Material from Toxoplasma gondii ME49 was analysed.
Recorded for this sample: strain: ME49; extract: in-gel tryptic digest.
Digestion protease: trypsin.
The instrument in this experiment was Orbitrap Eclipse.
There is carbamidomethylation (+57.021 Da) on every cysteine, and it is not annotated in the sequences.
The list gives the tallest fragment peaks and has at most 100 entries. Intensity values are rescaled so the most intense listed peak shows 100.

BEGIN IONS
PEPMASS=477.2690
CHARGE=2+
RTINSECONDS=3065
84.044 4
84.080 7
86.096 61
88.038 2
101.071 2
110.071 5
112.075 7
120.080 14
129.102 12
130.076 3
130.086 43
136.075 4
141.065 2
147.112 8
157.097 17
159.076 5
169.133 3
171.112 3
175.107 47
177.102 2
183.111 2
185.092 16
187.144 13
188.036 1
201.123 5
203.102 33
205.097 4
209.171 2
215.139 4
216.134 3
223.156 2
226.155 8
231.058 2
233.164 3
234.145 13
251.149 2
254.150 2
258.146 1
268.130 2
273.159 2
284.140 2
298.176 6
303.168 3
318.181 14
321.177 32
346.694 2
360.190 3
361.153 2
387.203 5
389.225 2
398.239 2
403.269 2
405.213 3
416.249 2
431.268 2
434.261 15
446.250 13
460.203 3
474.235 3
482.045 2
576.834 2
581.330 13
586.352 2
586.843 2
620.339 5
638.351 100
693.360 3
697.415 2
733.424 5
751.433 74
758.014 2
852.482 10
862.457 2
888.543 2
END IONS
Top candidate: TTIGFLSSK
Match confidence: 99%
Mods: none
Monoisotopic mass: 952.5229 Da
Share of listed intensity explained: 81%
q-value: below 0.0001
Protein: Transketolase (TGME49_318310, S8F9G6)
Residues: 277-285
Organism: Toxoplasma gondii
Neutral mass: 952.523 Da
Annotation: Imm-K-NH3 84.080, Imm-L/I 86.096, Imm-F 120.080, y(1)-H2O+ 129.102, y(1)-NH3+ 130.086, y(1)+ 147.112, IG internal 171.112, a(2)+ 175.107, GF-CO internal 177.102, LS-H2O internal 183.111, b(2)-H2O+ 185.092, TI-CO internal 187.144, LS internal 201.123, b(2)+ 203.102, GF internal 205.097, TI internal 215.139, y(2)-H2O+ 216.134, y(2)+ 234.145, b(3)-H2O+ 298.176, y(3)-H2O+ 303.168, IGF internal 318.181, y(3)+ 321.177, GFLS internal 405.213, y(4)-H2O+ 416.249, IGFL internal 431.268, y(4)+ 434.261, y(5)+ 581.330, y(6)-H2O+ 620.339, y(6)+ 638.351, y(7)-H2O+ 733.424, y(7)+ 751.433, y(8)+ 852.482